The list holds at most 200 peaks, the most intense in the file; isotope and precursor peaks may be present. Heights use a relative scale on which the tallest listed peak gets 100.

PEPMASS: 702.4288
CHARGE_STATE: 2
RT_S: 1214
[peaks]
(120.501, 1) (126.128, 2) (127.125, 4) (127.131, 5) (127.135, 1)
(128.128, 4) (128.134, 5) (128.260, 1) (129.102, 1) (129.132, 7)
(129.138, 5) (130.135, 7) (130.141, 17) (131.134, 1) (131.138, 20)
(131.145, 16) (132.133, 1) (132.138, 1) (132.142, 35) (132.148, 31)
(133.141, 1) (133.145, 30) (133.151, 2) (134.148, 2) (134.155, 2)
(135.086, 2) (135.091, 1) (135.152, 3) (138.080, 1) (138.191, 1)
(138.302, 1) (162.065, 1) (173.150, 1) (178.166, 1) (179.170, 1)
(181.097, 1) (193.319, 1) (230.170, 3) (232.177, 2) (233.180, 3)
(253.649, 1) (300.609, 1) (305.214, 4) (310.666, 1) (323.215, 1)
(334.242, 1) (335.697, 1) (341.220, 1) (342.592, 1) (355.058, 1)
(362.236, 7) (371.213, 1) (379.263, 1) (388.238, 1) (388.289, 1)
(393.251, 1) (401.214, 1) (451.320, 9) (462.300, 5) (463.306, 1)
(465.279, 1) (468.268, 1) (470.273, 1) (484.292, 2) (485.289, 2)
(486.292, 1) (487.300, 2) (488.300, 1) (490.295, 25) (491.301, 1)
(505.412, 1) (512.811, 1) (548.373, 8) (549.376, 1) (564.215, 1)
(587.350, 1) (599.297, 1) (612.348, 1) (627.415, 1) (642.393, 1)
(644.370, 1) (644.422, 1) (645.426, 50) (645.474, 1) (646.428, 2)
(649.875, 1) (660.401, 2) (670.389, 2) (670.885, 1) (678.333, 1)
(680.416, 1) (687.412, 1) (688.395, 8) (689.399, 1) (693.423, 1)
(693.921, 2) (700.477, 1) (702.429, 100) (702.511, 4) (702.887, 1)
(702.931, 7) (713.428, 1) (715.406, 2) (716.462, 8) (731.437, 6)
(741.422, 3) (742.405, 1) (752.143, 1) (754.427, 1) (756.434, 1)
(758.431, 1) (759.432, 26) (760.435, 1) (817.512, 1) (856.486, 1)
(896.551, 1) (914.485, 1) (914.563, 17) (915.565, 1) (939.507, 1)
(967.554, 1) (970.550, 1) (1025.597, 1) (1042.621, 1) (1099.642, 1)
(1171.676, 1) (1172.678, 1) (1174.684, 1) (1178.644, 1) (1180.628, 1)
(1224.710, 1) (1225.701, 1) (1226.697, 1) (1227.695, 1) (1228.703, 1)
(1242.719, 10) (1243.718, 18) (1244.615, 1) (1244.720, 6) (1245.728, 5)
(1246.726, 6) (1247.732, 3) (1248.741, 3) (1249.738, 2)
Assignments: 126.128 [reporter ion] | 127.125 [reporter ion] | 127.131 [reporter ion] | 127.135 [reporter ion] | 128.128 [reporter ion] | 128.134 [reporter ion] | 129.132 [reporter ion] | 129.138 [reporter ion] | 130.135 [reporter ion] | 130.141 [reporter ion] | 131.134 [reporter ion] | 131.138 [reporter ion] | 131.145 [reporter ion] | 132.138 [reporter ion] | 132.142 [reporter ion] | 132.148 [reporter ion] | 133.141 [reporter ion] | 133.145 [reporter ion] | 133.151 [reporter ion] | 134.148 [reporter ion] | 134.155 [reporter ion] | 135.152 [reporter ion] | 305.214 [intact tag] | 334.242 [a1] | 362.236 [b1] | 451.320 [y1] | 462.300 [a2] | 463.306 [a2 isotope] | 490.295 [b2] | 491.301 [b2 isotope] | 512.811 [y7-H2O++] | 548.373 [y2] | 549.376 [y2 isotope] | 587.350 [b3] | 627.415 [y3-H2O] | 645.426 [y3] | 646.428 [y3 isotope] | 660.401 [a4] | 670.389 [b4-H2O] | 688.395 [b4] | 689.399 [b4 isotope] | 693.423 [prec-H2O++] | 693.921 [prec-NH3++] | 702.429 [prec++] | 702.931 [prec++ isotope] | 716.462 [y4] | 731.437 [a5] | 741.422 [b5-H2O] | 742.405 [b5-NH3] | 759.432 [b5] | 760.435 [b5 isotope] | 817.512 [y5] | 856.486 [b6] | 896.551 [y6-H2O] | 914.563 [y6] | 915.565 [y6 isotope] | 1025.597 [y7-NH3] | 1042.621 [y7]
Leading candidate: [TMTpro]-GQPTAPPK[TMTpro] [99%]
Monoisotopic mass: 1402.8429 Da
Precursor error: +0.1 ppm
Matched intensity: 82%
Bonds covered: 7 of 7
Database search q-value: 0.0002
Organism: Mus musculus
Observed mass: 1402.843 Da
Order not fixed by the main ion series: none

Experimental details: The specimen is from Mus musculus. Sample conditions: extract: streptavidin-enriched biotinylated proteins; fraction: fraction 6. Digest: trypsin. Fragmentation: HCD.